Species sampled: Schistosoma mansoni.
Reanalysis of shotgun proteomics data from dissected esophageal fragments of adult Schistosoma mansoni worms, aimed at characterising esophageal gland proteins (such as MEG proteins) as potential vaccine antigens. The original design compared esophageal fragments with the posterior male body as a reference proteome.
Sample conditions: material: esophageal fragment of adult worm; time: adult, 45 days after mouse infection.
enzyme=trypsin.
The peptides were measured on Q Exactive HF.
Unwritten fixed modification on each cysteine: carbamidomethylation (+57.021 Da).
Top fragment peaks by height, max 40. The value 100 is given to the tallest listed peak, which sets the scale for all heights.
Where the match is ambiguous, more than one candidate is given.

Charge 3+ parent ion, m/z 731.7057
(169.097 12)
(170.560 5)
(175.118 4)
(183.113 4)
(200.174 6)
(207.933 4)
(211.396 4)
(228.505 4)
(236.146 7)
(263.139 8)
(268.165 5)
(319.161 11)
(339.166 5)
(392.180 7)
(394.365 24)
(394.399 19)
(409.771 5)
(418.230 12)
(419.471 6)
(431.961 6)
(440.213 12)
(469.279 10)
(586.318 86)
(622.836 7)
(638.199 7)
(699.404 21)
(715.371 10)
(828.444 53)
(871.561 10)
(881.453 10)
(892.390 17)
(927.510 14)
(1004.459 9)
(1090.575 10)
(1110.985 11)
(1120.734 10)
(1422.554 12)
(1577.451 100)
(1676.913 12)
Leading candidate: YAEQNLGDIVYVELPAVGDK (confidence 0.90)
Theoretical neutral mass: 2192.1001 Da
Intensity explained: 41%
Backbone bonds with an ion: 8 of 19
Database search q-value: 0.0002
Taxon: Schistosoma mansoni
Residues the ladder does not order: Y1-I9, P15-A16, G18-K20
Identified fragments:
* 268.165 = internal-PAV
* 319.161 = y3
* 392.180 = internal-YVE
* 418.230 = y4
* 440.213 = internal-PAVGD
* 586.318 = y6
* 699.404 = y7
* 828.444 = y8
* 927.510 = y9
* 1004.459 = b9
* 1090.575 = y10